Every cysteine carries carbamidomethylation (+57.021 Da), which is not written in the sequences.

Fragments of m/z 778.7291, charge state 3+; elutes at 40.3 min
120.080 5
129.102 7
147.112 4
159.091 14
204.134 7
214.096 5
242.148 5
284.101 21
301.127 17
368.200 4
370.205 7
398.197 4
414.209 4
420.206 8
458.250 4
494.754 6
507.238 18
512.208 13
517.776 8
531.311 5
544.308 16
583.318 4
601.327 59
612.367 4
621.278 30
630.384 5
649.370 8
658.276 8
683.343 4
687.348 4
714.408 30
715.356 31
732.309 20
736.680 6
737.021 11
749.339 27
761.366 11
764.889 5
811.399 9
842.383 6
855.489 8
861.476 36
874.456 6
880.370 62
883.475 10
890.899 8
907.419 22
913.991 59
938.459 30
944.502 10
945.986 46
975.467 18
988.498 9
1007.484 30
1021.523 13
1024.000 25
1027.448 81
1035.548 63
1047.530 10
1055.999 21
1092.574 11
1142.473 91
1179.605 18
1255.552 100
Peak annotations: 147.112 y1 +K, 204.134 y2 +G, 544.308 y6, 601.327 y7 +G, 714.408 y8 +L, 861.476 y9 +F, 945.986 y18(2+), 242.148 b3 +AGL, 811.399 b8, 1021.523 b10 +PI, 1092.574 b11 +A, 1179.605 b12 +S, 129.102 y1-H2O, 583.318 y7-H2O, 913.991 y18-CH4SO(2+), 1007.484 b20-H2O(2+), 368.200 int PNR, 649.370 int PNRPIA, 120.080 Imm-F
Proposed peptides:
- AGLSDPNRPIASFM(ox)FLGPSGVGK (near certain, 99%)
Modified residues: oxidation on M14
Monoisotopic mass: 2333.1838 Da
Share of listed intensity explained: 30%
Backbone bonds with an ion: 12 of 22
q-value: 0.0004
Protein: Uncharacterized protein (PPAR00522_LOCUS10826, A0A7S0UX72)
Neutral mass: 2333.165 Da

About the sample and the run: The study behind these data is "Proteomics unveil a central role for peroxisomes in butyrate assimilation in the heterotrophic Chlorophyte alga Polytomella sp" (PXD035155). The sample originates from Polytomella sp. SAG 198.80. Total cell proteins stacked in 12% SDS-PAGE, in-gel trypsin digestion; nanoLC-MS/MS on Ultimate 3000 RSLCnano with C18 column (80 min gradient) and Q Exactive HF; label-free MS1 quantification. Experimental condition: strain: SAG 198.80; material: cells; medium: HAP medium with acetate (1 gC/L); time: exponential growth phase. The sample was digested using trypsin. Source instrument: Q Exactive HF.